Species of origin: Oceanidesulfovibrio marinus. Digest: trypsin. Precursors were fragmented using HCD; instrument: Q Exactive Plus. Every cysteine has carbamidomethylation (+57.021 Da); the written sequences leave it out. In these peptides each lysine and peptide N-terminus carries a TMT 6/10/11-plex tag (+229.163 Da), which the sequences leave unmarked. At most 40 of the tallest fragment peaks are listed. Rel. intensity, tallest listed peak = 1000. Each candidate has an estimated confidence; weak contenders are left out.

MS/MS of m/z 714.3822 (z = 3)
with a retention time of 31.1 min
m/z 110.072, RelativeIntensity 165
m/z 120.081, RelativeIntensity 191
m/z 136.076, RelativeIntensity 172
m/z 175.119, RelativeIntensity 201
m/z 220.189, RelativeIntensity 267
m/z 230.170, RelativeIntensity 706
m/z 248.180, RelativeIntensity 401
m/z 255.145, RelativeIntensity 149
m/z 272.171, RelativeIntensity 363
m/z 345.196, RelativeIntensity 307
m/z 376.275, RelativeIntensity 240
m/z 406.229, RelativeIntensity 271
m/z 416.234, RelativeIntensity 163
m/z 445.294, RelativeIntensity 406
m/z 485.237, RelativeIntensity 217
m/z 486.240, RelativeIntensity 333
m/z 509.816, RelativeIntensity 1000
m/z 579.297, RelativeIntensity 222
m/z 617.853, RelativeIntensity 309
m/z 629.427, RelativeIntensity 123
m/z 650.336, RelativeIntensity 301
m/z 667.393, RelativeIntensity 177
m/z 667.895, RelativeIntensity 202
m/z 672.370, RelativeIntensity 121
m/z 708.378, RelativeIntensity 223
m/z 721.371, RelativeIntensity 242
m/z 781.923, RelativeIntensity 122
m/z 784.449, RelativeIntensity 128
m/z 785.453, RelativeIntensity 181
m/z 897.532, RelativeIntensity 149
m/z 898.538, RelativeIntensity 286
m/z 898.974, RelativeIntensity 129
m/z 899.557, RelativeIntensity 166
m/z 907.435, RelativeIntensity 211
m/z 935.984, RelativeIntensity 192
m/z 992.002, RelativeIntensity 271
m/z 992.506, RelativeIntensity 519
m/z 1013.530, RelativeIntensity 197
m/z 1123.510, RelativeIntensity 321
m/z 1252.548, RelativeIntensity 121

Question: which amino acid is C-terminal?
Arginine, R.

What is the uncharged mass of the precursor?
It is 2140.125 Da, since (m/z − 1.00728) × 3 gives that value.

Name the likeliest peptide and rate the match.
1. DAYAAGETDEFIKPR [99%]

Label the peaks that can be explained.
y1+ 175.119, y2+ 272.171, y3+ 629.427, y5++ 445.294, y6++ 509.816, y8++ 617.853, y12++ 781.923, y14++ 898.974, b1+ 345.196, b2+ 416.234, b3+ 579.297, b4+ 650.336, b5+ 721.371, b7+ 907.435, b9+ 1123.510, b10+ 1252.548, y2-NH3+ 255.145, precursor-H2O+++ 708.378, F immonium 120.081, Y immonium 136.076, cleaved tag 230.170

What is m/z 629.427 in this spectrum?
m/z 629.427 represents y3+, namely the last 3 residues (KPR), charge 1+.

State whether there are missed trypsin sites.
Zero.

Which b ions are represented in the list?
b1, b2, b3, b4, b5, b7, b9 and b10.